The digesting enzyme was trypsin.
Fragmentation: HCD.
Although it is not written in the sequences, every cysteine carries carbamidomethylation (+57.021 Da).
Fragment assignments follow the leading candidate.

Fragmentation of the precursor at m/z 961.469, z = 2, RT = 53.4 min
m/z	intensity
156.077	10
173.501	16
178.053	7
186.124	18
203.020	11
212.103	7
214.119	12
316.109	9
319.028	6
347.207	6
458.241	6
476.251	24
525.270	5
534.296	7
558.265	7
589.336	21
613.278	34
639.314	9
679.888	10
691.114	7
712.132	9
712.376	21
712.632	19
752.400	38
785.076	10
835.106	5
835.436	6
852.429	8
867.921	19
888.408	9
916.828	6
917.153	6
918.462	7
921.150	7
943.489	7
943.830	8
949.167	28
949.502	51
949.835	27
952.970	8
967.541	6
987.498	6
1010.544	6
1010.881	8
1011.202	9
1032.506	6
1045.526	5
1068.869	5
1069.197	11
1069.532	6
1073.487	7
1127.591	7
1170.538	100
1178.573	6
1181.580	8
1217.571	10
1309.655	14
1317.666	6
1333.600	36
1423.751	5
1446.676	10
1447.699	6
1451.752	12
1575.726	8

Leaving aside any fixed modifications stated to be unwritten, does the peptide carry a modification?
No, nothing to report.

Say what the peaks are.
- y1+, 156.077
- y2+, 316.109
- b3+, 347.207
- b4-H2O+, 458.241
- b4+, 476.251
- int(KEIY), 534.296
- int(PGQFQ), 558.265
- b5+, 589.336
- y5+, 613.278
- b6+, 752.400
- y7+, 888.408
- y9+, 1073.487
- y10+, 1170.538
- b11+, 1309.655
- y11+, 1333.600
- y12+, 1446.676
- y13+, 1575.726

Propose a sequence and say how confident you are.
FAKEIYPGQFQPSLCH (near certain, 99%)

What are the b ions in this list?
b3, b4, b5, b6 and b11.